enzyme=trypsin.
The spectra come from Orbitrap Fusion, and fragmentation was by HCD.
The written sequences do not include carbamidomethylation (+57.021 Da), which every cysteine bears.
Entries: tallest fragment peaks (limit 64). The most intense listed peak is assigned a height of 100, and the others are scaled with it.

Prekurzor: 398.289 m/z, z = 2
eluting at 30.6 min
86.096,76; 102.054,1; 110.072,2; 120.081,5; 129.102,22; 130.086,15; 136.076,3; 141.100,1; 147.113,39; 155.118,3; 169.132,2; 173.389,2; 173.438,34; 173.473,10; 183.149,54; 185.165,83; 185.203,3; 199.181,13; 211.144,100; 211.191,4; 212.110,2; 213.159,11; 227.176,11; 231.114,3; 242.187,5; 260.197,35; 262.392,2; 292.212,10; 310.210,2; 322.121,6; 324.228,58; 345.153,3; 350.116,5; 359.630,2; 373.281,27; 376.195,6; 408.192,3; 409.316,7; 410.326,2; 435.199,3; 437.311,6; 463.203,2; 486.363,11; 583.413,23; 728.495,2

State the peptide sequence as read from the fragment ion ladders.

Precursor: m/z 398.289; charge: 2+; neutral mass: 794.563 Da.

y series (read from the C-terminus; start 19.018, water plus a proton):
y1 147.113: +128.095 = K
y2 260.197: +113.084 = L/I
y3 373.281: +113.084 = L/I
y4 486.363: +113.082 = L/I
y5 583.413: +97.050 = P
The last y ion falls 212.16 short of MH+, which corresponds to a mass that would fit L/I + V

The b ions, taken from the N-terminus, build up from a proton (1.007):
b2 213.159: +212.152 = a mass that would fit L/I + V
b3 310.210: +97.051 = P

These steps get as far as [gap 212.152]PLLLK, leaving the gaps open. L = Leu or Ile.

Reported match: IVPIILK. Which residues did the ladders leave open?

The gap of 212.152 is IV, calculated 212.152.
Total: 794.563 Da calculated, 794.563 Da from the precursor.

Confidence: good
Annotation:
- imm(L/I), 86.096
- y1-H2O, 129.102
- y1-NH3, 130.086
- y1, 147.113
- int PI-CO, 183.149
- a2, 185.165
- int II-CO, 199.181
- int PI, 211.144
- b2, 213.159
- int II, 227.176
- y2-H2O, 242.187
- y2, 260.197
- y5++, 292.212
- b3, 310.210
- int PII, 324.228
- y3, 373.281
- int PIIL, 437.311
- y4, 486.363
- y5, 583.413